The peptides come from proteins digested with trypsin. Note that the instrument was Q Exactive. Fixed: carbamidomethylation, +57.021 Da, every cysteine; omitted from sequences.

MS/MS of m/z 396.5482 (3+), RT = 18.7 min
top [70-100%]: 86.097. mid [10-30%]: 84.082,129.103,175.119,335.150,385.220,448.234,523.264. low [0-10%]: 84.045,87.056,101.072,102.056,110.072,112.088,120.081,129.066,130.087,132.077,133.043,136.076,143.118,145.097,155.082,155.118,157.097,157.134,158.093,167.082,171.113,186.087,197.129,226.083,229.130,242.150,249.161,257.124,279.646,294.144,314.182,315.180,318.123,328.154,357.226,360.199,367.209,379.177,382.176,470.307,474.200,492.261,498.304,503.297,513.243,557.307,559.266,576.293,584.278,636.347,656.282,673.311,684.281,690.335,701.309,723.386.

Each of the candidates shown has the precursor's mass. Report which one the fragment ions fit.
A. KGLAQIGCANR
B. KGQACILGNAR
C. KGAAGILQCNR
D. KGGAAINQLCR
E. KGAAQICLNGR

Answer: D

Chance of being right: 99%
Matched peaks:
| m/z | ion |
|---|---|
| 84.05 | imm. Q-NH3 |
| 84.08 | imm. K-NH3 |
| 86.10 | imm. L/I |
| 87.06 | imm. N |
| 101.07 | imm. Q |
| 112.09 | imm. R-NH3 |
| 129.07 | int GA |
| 133.04 | imm. C(cam) |
| 158.09 | y1-NH3 |
| 175.12 | y1 |
| 186.09 | int GGA |
| 242.15 | int QL |
| 257.12 | int GGAA |
| 314.18 | b4 |
| 318.12 | y2-NH3 |
| 335.15 | y2 |
| 357.23 | a5 |
| 367.21 | b5-H2O |
| 385.22 | b5 |
| 448.23 | y3 |
| 470.31 | a6 |
| 498.30 | b6 |
| 559.27 | y4-NH3 |
| 576.29 | y4 |
| 673.31 | y5-NH3 |
| 690.34 | y5 |
| 723.39 | b8-NH3 |